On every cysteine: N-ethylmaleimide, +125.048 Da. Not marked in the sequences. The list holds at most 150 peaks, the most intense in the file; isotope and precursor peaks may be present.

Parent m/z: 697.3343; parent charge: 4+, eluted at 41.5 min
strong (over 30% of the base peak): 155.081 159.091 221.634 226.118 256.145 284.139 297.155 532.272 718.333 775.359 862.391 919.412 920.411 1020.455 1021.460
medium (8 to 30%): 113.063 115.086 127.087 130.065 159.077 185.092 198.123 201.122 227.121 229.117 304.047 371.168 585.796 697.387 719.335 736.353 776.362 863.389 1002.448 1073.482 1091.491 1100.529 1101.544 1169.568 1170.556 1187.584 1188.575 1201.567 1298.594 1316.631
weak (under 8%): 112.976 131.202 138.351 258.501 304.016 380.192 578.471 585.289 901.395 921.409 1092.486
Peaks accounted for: 127.09 (int(PG-28)), 155.08 (int(PG)), 159.08 (int(TG)), 159.09 (imm(W)), 185.09 (int(SP)), 201.12 (a2), 226.12 (int(PGA)), 227.12 (int(PGA)+i), 229.12 (b2), 256.15 (int(PW-28)), 284.14 (int(PW)), 297.16 (int(PGAA)), 532.27 (y4), 585.29 (b11-18^2), 718.33 (b6), 719.34 (b6+i), 775.36 (y7), 776.36 (y7+i), 862.39 (y8), 863.39 (y8+i), 901.40 (y9-18), 919.41 (y9), 920.41 (y9+i), 921.41 (y9+2i), 1002.45 (y10-18), 1020.46 (y10), 1021.46 (y10+i), 1073.48 (y11-18), 1091.49 (y11), 1092.49 (y11+i), 1100.53 (b10), 1169.57 (b11-18), 1170.56 (b11-17), 1187.58 (b11), 1201.57 (y13-18), 1298.59 (y14-18), 1316.63 (y14)
Peptide call: VETHNHPTAISPWPGAATGSGGEIRDE
Match confidence: very likely, 90%
Modified residues: none
Calculated monoisotopic mass: 2785.3056 Da
Error: +0.9 ppm
Explained intensity: 85%
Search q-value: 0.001
Species: Escherichia coli
Stretches of unproven order: V1-E2, T3-H6, P7-I10, P12-W13, P14-A16, G21-E23, I24-E27

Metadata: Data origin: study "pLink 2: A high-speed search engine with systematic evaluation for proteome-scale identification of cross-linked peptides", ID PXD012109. The origin of the sample is Escherichia coli. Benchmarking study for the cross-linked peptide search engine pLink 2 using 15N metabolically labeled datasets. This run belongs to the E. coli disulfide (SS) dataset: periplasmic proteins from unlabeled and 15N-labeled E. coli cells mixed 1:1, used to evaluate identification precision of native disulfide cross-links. The sample was digested using trypsin. Fragment spectra were generated by HCD and measured on Q Exactive.